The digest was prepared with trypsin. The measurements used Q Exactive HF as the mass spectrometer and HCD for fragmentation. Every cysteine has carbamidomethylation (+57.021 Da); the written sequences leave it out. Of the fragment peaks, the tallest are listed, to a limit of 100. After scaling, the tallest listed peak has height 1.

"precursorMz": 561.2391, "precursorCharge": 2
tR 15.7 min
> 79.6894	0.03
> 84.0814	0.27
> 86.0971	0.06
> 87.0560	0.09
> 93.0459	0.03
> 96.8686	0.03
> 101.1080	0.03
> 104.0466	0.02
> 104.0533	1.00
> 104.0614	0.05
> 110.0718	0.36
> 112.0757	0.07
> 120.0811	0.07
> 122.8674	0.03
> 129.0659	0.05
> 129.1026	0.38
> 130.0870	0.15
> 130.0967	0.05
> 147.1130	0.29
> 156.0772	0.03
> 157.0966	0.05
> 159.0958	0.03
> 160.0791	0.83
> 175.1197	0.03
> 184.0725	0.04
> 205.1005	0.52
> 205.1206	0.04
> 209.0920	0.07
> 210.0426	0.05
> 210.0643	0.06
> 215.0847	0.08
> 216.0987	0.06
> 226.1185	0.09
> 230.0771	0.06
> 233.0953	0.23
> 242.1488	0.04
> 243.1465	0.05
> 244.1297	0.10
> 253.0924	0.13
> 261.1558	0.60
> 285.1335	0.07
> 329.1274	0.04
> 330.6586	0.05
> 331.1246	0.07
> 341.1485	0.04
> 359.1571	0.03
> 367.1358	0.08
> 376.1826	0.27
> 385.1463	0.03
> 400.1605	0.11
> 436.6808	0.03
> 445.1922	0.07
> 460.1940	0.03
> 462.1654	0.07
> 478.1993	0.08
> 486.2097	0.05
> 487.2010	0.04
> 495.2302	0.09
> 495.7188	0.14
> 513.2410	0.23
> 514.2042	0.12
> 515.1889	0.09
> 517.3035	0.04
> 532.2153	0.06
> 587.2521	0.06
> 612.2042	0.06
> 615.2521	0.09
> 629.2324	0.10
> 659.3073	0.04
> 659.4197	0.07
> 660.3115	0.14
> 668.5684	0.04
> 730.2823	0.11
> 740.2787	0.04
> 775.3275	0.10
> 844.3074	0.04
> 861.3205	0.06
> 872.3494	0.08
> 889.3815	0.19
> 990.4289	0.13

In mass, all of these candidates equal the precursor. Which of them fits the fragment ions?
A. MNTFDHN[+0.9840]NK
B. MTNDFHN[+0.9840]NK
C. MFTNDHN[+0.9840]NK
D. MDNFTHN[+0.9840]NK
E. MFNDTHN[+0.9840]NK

Answer: B

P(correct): 99%
Labelled peaks:
imm. K-17: 84.08
imm. N: 87.06
imm. K: 101.11
imm. M: 104.05
imm. H: 110.07
imm. F: 120.08
y1-18: 129.10
y1-17: 130.09
y1: 147.11
a2: 205.10
b2-18: 215.08
int TN: 216.10
int ND: 230.08
b2: 233.10
y2-18: 243.15
y2-17: 244.13
int HN[+0.9840]: 253.09
y2: 261.16
int FH: 285.13
b3-18: 329.13
y5^2: 330.66
int TND: 331.12
y3-17: 359.16
int HN[+0.9840]N: 367.14
y3: 376.18
int DFH: 400.16
y7-17^2: 436.68
y7^2: 445.19
b4: 462.17
y8-17^2: 487.20
y4-18: 495.23
y8^2: 495.72
y4: 513.24
int NDFH: 514.20
int DFHN[+0.9840]: 515.19
y5: 660.31
b7: 861.32
y7-17: 872.35
y7: 889.38
y8: 990.43